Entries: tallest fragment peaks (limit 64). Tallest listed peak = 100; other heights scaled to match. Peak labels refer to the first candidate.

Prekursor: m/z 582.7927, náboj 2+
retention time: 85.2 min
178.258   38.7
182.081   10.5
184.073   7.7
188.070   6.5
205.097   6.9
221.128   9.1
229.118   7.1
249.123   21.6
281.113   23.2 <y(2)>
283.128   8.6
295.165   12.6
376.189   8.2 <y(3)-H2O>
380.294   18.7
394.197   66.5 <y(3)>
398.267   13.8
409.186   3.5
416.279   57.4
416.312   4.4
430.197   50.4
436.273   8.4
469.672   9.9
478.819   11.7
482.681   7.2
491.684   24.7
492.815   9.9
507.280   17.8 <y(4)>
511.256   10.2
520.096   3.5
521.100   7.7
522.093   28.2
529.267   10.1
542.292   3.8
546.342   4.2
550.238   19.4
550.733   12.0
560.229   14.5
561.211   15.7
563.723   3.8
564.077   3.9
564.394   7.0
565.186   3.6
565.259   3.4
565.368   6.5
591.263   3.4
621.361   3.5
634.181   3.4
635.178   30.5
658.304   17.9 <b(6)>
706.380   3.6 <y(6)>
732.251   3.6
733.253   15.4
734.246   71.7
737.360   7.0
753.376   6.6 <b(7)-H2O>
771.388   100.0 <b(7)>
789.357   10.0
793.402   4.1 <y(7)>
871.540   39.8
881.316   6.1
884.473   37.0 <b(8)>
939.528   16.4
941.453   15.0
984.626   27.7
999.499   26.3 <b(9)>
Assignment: EEISQAILDF
Estimated probability: 95%
Could also be: none
Modifications: none | Chemical formula: C52H81N11O19 | Calculated mass: 1163.5710 Da | Precursor error: -0.1 ppm | Explained intensity: 29% | Bond coverage: 6 of 9 | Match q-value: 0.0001 | Source protein: Pirin (PIR, O00625) | Location: 262-271 | Measured neutral mass: 1163.571 Da | Order not fixed by the main ion series: E1-I3, Q5-A6

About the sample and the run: The sample material stems from Homo sapiens. Sample conditions: material: brain tumor tissue; clinical group: medulloblastoma; extract: HLA class I immunoprecipitation (W6/32). The peptides were analyzed without enzymatic digestion. MS2 spectra: CID, acquired on Orbitrap Fusion Lumos.